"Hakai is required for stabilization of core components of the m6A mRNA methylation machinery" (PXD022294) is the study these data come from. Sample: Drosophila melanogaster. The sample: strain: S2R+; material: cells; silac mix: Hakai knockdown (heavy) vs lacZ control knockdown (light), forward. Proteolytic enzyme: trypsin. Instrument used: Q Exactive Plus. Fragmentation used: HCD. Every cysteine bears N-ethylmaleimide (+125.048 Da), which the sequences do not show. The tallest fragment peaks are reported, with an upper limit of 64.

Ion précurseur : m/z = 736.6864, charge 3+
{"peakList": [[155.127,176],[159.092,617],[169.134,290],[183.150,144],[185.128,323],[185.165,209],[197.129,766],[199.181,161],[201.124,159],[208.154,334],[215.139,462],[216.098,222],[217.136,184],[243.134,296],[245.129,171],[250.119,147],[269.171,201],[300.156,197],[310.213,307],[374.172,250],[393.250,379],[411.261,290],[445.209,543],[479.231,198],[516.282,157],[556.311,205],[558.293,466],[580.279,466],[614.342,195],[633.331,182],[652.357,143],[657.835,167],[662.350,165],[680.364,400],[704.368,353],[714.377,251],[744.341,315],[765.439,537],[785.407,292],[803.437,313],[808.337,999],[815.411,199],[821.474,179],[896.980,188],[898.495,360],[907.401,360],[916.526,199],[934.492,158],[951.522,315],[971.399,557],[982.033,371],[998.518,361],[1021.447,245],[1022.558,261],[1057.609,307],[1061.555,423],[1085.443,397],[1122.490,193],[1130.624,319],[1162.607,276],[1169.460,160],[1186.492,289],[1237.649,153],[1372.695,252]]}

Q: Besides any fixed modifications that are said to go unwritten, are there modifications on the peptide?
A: Yes, it is modified: a heavy SILAC label on K2, oxidation on M16 and a heavy SILAC label on R17.

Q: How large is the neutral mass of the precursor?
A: It comes to 2207.037 Da, via (m/z − 1.00728) × 3.

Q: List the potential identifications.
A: AK(+8)PFEAIWATNYCTFM(ox)R(+10), probability 0.99

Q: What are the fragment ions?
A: 808.337 = y5, 159.092 = W immonium, 971.399 = y6, 445.209 = int(PFEA), 765.439 = b7, 558.293 = int(PFEAI), 580.279 = y4, 1085.443 = y7, 907.401 = y6-CH4SO, 208.154 = b2, 185.128 = y1, 951.522 = b8, 744.341 = y5-CH4SO, 1186.492 = y8, 1022.558 = b9, 374.172 = int(PFE), 1021.447 = y7-CH4SO, 479.231 = y3, 1122.490 = y8-CH4SO, 1169.460 = y8-NH3, 934.492 = b8-NH3, 516.282 = y4-CH4SO, 1237.649 = b11, 652.357 = b6

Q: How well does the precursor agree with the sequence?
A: The deviation from the calculated m/z of 736.6839 is +3.4 ppm.

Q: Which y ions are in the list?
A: y1, y3, y4, y5, y6, y7 and y8.

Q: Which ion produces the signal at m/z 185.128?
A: That peak, m/z 185.128, is y1: the last residue (R), charge 1+.

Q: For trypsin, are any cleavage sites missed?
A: Zero.